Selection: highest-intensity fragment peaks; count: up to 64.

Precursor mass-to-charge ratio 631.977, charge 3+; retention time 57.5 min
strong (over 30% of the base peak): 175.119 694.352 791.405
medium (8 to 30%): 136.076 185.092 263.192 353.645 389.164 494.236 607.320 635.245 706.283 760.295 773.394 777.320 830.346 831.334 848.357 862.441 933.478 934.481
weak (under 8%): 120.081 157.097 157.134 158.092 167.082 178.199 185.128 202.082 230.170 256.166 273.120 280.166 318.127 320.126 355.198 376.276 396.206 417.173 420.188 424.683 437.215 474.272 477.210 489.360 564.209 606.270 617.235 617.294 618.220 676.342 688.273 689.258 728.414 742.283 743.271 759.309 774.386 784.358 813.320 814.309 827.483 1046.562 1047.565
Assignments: y1 at 175.12; y3 at 437.22; y4 at 494.24; y5 at 607.32; y6 at 694.35; y7 at 791.41; y7++ at 396.21; y8 at 862.44; y9 at 933.48; y10 at 1046.56; b2 at 202.08; b4 at 417.17; b5 at 564.21; b6 at 635.25; b7 at 706.28; b8 at 777.32; b9 at 848.36; y1-NH3 at 158.09; y2-NH3 at 273.12; y3-NH3 at 420.19; y4-NH3 at 477.21; y6-H2O at 676.34; y7-H2O at 773.39; y7-NH3 at 774.39; b6-H2O at 617.24; b6-NH3 at 618.22; b7-H2O at 688.27; b7-NH3 at 689.26; b8-H2O at 759.31; b8-NH3 at 760.30; b9-CH4SO at 784.36; b9-H2O at 830.35; b9-NH3 at 831.33; int(PS-CO) at 157.10; int(AL-CO) at 157.13; int(PS-H2O) at 167.08; int(PS) at 185.09; int(AL) at 185.13; int(AAL) at 256.17; int(TM(ox)A) at 320.13; int(PSLG) at 355.20; int(PSLGFD) at 617.29; immonium F at 120.08; y9 M+1 at 934.48; y10 M+1 at 1047.57
Putative peptide: NSNTM(ox)AAAALAAPSLGFDR (99%)
Chemical formula: C79H128N24O28S
Bond coverage: 15 of 18
Protein: Aspartate dehydrogenase domain-containing protein (Aspdh, Q9DCQ2)
Precursor neutral mass: 1892.909 Da

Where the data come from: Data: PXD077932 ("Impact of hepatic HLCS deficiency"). The sample was sourced from Mus musculus. Conditions of this sample: run type: fraction series; material: liver; genotype: Hlcs floxed; time: 24 h fasted; tmt mix: eGFP-injected control and iCre-injected Hlcs liver knockout; fraction: 23. The proteins underwent trypsin digestion. The spectra come from Orbitrap Fusion Lumos, and fragmentation was by HCD.